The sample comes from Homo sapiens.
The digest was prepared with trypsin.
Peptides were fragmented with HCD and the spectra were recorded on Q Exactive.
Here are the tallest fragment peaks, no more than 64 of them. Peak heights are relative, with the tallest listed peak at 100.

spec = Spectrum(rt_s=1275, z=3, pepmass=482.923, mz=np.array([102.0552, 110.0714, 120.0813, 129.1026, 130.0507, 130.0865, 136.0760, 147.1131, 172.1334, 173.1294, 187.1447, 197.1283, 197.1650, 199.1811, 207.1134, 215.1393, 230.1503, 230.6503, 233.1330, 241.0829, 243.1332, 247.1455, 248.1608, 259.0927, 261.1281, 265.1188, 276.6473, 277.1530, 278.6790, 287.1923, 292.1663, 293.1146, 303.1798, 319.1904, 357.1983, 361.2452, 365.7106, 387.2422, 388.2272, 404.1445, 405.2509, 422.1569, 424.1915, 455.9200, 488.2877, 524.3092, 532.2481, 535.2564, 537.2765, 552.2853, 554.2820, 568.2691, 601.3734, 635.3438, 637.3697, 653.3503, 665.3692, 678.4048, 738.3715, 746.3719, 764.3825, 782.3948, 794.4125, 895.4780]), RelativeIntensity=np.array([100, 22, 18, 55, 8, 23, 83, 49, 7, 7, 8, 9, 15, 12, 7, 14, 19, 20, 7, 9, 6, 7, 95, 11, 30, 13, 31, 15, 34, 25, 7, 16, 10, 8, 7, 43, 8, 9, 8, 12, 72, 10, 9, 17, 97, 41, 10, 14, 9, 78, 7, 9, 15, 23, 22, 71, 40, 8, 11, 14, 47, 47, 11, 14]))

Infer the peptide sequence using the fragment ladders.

Precursor neutral mass is 1445.747 Da (m/z 482.923, charge state 3+).

y series (read from the C-terminus; start 19.018, water plus a proton):
y1 147.1131: +128.0953 = K
y2 248.1608: +101.0477 = T
y3 361.2452: +113.0844 = L/I
y4 524.3092: +163.0640 = Y
y5 653.3503: +129.0411 = E
y6 782.3948: +129.0445 = E
y7 895.4780: +113.0832 = L/I
From: last y ion; to: whole peptide (MH+); difference: 551.28 = a gap of unknown composition

b series read N-terminus first; origin at a proton (1.007):
b2 292.1663: +291.1590 = a mass that would fit K + Y
b3 405.2509: +113.0846 = L/I
b4 552.2853: +147.0344 = M(+15.99)
b5 665.3692: +113.0839 = L/I
b6 794.4125: +129.0433 = E

Combined: (291.1590 Da)LM(+15.99)LEEYLTK. These steps give only the mass of each gap. I and L are not distinguished.

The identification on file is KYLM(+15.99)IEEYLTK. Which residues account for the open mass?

291.1590: KY, 291.158 by calculation
Whole peptide: calculated 1445.748 Da, measured 1445.747.

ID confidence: 0.99
Explained peaks:
102.06: imm. E
488.29: b(4)-CH4SO
248.16: y(2)
136.08: imm. Y
552.29: b(4)
405.25: b(3)
653.35: y(5)
129.10: y(1)-H2O
147.11: y(1)
782.39: y(6)
764.38: y(6)-H2O
361.25: y(3)
524.31: y(4)
665.37: b(5)
276.65: b(4)²⁺
261.13: LM(+15.99) internal
130.09: y(1)-NH3
635.34: y(5)-H2O
230.15: y(2)-H2O
293.11: EY internal
277.15: YL internal
601.37: b(5)-CH4SO
895.48: y(7)
535.26: b(4)-NH3
215.14: LT internal
265.12: EY-CO internal
404.14: EEY-H2O internal
794.41: b(6)
259.09: EE internal
422.16: EEY internal
241.08: EE-H2O internal
424.19: YLM(+15.99) internal
387.24: b(3)-H2O
537.28: YLM(+15.99)I internal
197.13: LT-H2O internal
187.14: LT-CO internal
388.23: b(3)-NH3
233.13: LM(+15.99)-CO internal
292.17: b(2)
243.13: IE internal